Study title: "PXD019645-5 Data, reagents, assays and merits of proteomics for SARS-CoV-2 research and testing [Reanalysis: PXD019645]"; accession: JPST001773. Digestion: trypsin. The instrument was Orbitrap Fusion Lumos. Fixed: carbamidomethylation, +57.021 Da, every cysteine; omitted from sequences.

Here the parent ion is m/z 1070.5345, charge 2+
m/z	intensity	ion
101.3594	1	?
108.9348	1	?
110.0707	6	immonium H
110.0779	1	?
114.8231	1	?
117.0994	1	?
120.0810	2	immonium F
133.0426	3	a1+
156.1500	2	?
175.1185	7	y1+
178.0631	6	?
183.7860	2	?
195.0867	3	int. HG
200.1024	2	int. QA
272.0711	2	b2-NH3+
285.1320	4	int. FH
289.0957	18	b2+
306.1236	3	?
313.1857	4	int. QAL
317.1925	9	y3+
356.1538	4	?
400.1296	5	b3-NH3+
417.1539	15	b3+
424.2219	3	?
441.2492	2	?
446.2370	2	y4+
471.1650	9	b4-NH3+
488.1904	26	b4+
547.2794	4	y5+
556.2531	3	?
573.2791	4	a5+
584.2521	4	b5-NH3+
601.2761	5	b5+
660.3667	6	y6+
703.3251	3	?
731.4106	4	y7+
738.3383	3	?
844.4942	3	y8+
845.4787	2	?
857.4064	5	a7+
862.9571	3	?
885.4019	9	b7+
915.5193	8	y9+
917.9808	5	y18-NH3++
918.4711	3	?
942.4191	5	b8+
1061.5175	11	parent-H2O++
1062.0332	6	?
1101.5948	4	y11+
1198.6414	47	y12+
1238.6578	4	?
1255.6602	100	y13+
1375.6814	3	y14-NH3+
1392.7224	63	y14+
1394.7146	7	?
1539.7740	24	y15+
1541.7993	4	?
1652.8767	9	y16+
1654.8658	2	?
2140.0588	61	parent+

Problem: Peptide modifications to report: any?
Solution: Negative.

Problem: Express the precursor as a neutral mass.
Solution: Neutral mass: 2139.054 Da; formula: (m/z − 1.00728) × 2.

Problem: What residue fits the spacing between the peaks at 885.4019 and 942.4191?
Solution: The residue matching the gap of 57.0172 is glycine (G), residue mass 57.0215.

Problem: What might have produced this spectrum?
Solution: CQQALFHGPGEALALTEAAR
Reliability: very strong
Could also be: none

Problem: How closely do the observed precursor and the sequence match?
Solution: Error in ppm: +0.6 (calculated m/z 1070.5338).

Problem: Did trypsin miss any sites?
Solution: No missed sites.

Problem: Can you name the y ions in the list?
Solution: y1, y3, y4, y5, y6, y7, y8, y9, y11, y12, y13, y14, y15 and y16.